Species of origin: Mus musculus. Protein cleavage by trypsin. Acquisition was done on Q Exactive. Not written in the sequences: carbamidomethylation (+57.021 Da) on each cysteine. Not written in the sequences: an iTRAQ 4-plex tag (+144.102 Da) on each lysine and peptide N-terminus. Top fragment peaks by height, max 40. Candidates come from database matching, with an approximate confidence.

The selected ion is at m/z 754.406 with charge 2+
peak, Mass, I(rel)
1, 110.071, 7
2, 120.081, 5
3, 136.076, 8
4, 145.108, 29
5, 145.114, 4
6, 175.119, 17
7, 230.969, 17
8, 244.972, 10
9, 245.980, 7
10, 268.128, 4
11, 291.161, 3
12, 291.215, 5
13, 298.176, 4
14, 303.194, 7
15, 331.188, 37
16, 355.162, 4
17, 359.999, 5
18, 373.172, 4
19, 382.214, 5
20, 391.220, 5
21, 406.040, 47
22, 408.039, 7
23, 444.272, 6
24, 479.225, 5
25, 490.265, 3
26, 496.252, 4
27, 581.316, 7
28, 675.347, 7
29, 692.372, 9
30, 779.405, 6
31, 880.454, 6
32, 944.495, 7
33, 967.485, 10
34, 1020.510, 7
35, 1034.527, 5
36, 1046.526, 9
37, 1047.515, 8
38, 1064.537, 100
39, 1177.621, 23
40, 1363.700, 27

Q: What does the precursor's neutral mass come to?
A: First m/z − 1.00728, then × 2: 1506.797 Da.

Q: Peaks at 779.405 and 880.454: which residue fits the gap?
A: The gap equals 101.049 and corresponds to threonine (T), which has a residue mass of 101.048.

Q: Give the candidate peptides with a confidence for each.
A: WLPSTSPVTGYR
ID confidence: 99%

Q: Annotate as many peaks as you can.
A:
mz,ion
136.076,imm Y
145.108,whole tag
175.119,y1
298.176,LPS internal
303.194,a1
331.188,b1
373.172,PSTS internal
444.272,b2
479.225,y4-NH3
496.252,y4
675.347,y6-NH3
692.372,y6
779.405,y7
880.454,y8
967.485,y9
1046.526,y10-H2O
1047.515,y10-NH3
1064.537,y10
1177.621,y11

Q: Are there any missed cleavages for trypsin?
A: It has none.

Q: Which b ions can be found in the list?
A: b1 and b2.